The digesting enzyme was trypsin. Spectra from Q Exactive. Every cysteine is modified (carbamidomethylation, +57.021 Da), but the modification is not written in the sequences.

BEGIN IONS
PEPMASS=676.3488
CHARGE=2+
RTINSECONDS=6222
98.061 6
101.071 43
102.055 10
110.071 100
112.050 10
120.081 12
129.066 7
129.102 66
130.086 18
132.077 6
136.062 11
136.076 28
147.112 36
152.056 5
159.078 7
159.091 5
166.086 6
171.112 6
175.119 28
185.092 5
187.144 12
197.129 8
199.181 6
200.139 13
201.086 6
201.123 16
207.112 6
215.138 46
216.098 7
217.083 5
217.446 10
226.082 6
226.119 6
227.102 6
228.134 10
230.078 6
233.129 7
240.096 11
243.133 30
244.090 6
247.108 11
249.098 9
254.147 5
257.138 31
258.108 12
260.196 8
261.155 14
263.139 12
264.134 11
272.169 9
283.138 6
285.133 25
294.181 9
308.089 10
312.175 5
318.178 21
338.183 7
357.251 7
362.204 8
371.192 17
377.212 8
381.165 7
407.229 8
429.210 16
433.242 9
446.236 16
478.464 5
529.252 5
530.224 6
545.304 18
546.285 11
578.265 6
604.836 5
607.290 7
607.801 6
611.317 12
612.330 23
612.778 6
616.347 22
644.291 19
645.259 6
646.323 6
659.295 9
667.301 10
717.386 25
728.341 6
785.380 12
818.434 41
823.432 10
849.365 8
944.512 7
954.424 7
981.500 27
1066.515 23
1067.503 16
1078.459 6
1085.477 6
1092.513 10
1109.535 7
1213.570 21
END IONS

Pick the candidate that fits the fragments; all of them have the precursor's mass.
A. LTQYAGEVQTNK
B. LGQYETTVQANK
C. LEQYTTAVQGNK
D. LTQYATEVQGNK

Candidate C.

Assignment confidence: confident, 99%
Fragment assignments: {"Imm-Q": 101.071, "Imm-E": 102.055, "y1-18": 129.102, "y1-17": 130.086, "Imm-Y": 136.076, "y1": 147.112, "a2": 215.138, "b2": 243.133, "y2": 261.155, "y3": 318.178, "b3": 371.192, "y4-17": 429.210, "y4": 446.236, "y5": 545.304, "y10-18^2+": 546.285, "y6": 616.347, "y7": 717.386, "y8": 818.434, "y9": 981.500}